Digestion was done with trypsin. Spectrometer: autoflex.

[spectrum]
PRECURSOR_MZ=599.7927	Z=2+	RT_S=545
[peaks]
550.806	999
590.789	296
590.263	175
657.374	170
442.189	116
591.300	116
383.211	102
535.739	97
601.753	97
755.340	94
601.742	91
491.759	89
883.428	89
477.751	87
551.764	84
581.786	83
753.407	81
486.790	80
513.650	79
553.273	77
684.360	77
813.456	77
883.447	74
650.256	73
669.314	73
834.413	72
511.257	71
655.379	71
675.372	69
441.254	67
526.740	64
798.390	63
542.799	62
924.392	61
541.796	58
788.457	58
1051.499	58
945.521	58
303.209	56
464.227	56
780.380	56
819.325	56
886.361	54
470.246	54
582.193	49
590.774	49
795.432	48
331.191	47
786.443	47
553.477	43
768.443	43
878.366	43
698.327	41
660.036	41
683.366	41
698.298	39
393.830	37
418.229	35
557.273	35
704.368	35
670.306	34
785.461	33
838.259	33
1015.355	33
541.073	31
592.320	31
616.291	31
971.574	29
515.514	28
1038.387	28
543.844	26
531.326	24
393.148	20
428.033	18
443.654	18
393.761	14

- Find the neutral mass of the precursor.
  1197.571 Da, obtained as 2 × (m/z − 1.00728).

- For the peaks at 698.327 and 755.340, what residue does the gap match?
  For a gap of 57.013, the match is glycine (G), with residue mass 57.021.

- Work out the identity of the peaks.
  y2 (303.209) | y4 (531.326) | y5 (698.327) | y6 (755.340) | y7 (883.447) | y8(2+) (491.759) | b9(2+) (526.740) | y6-H3PO4 (657.374) | y7-H3PO4 (785.461) | y9-H3PO4 (971.574) | b6-H2O (650.256) | b7-H3PO4 (683.366) | b8-H3PO4 (798.390) | b8-H2O (878.366) | b9-H3PO4(2+) (477.751) | precursor-H3PO4(2+) (550.806) | precursor-H2O(2+) (590.789)

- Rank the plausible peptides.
  ESVKGS[Phospho]LDRK
Confidence in the match: confident

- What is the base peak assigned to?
  That peak, m/z 550.806, is precursor-H3PO4(2+): the whole peptide after loss of phosphoric acid.

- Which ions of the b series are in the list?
  b9.

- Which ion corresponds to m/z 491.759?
  At m/z 491.759 the ion is y8(2+), which denotes the last 8 residues (VKGSLDRK), charge 2+.

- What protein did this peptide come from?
  DCN1-like protein 1 (DCUN1D1, Q96GG9), residues 54 to 63.